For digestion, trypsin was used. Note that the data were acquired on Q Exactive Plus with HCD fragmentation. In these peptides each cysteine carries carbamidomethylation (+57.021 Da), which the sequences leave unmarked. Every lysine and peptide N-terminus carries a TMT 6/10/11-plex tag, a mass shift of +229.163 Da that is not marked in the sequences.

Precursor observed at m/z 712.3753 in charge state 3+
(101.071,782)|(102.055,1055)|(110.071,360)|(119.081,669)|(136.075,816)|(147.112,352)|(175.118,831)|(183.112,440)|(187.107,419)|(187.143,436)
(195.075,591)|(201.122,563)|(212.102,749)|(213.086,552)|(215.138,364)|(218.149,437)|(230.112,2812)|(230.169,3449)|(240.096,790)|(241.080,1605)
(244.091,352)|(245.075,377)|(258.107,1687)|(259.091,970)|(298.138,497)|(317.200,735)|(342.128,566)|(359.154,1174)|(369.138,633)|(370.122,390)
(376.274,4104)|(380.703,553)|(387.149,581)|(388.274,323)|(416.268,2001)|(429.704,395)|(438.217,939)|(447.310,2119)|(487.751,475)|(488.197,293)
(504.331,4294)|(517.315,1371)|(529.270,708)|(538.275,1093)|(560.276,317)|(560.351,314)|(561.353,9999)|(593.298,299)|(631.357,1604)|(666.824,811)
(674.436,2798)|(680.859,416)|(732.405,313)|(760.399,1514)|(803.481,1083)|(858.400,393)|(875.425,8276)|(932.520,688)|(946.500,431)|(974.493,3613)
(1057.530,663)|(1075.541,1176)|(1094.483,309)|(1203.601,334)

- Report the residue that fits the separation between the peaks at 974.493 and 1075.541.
  The distance between the peaks is 101.048, which fits the residue mass of threonine (T), 101.048.

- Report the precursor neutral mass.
  The expression (m/z − 1.00728) × 3 evaluates to 2134.104 Da.

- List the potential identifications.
  SVTNEDVTQEQ[+0.9840]LGGAK 99%

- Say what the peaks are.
  101.071 = imm Q, 102.055 = imm E, 183.112 = VT-H2O internal, 201.122 = VT internal, 212.102 = TQ-H2O internal, 230.112 = TQ internal, 230.169 = cleaved tag, 240.096 = QE-H2O internal, 241.080 = EQ[+0.9840]-H2O internal, 244.091 = NE internal, 245.075 = ED internal, 258.107 = QE internal, 259.091 = EQ[+0.9840] internal, 317.200 = b1, 359.154 = TQE internal, 369.138 = QEQ[+0.9840]-H2O internal, 376.274 = y1, 387.149 = QEQ[+0.9840] internal, 388.274 = a2, 416.268 = b2, 447.310 = y2, 488.197 = TQEQ[+0.9840] internal, 504.331 = y3, 517.315 = b3, 561.353 = y4, 631.357 = b4, 674.436 = y5, 732.405 = a5, 760.399 = b5, 803.481 = y6, 858.400 = b6-NH3, 875.425 = b6, 932.520 = y7, 946.500 = a7, 974.493 = b7, 1057.530 = b8-H2O, 1075.541 = b8, 1203.601 = b9

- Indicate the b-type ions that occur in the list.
  b1, b2, b3, b4, b5, b6, b7, b8 and b9.

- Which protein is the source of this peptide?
  Propionyl-CoA carboxylase beta chain, mitochondrial (Pccb, Q99MN9), residues 235 to 250.

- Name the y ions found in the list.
  y1, y2, y3, y4, y5, y6 and y7.